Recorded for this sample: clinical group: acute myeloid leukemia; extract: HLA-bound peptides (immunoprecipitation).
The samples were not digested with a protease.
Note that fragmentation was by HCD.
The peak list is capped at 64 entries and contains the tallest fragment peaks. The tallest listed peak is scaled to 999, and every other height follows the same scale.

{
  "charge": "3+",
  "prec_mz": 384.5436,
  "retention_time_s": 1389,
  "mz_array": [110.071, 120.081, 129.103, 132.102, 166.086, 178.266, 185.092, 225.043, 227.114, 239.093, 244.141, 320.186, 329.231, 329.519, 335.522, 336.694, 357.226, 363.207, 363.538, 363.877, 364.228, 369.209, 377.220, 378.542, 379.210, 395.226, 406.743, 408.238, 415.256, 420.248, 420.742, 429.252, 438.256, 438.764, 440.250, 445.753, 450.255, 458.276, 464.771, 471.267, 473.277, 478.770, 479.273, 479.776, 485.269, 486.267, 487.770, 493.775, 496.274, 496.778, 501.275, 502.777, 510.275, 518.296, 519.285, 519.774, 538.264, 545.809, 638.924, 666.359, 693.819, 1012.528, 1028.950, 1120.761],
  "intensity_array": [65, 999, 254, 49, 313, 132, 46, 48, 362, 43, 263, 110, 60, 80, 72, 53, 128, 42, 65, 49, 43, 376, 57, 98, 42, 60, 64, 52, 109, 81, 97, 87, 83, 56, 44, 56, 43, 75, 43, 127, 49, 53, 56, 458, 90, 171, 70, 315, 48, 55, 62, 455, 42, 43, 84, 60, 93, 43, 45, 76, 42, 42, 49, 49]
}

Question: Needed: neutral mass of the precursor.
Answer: 1150.609 Da, found by subtracting 1.00728 from the m/z and multiplying the difference by 3.

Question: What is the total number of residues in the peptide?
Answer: The peptide has 9 residues.

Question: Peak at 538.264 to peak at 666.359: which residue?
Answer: Observed 128.095, residue mass 128.095, matched to lysine (K).

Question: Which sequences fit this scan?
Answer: SRLEKRSEF (confident)

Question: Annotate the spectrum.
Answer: 120.081 -> immonium F | 166.086 -> y_1 | 227.114 -> b_2-NH3 | 244.141 -> b_2 | 329.231 -> a_3 | 357.226 -> b_3 | 377.220 -> b_6-NH3(2+) | 378.542 -> precursor-H2O(3+) | 420.248 -> b_7-H2O(2+) | 420.742 -> b_7-NH3(2+) | 429.252 -> b_7(2+) | 458.276 -> a_4 | 486.267 -> b_4 | 493.775 -> b_8(2+) | 538.264 -> y_4 | 666.359 -> y_5

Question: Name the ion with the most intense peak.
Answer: m/z 120.081 is due to immonium F, that is, the immonium ion of phenylalanine.

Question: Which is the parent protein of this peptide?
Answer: ATP synthase mitochondrial F1 complex assembly factor 1 (ATPAF1, Q5TC12), residues 97 to 105.

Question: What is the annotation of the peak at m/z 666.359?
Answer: The ion y_5 gives the peak at m/z 666.359; it corresponds to the last 5 residues (KRSEF), charge 1+.

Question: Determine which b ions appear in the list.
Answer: b2, b3, b4, b7 and b8.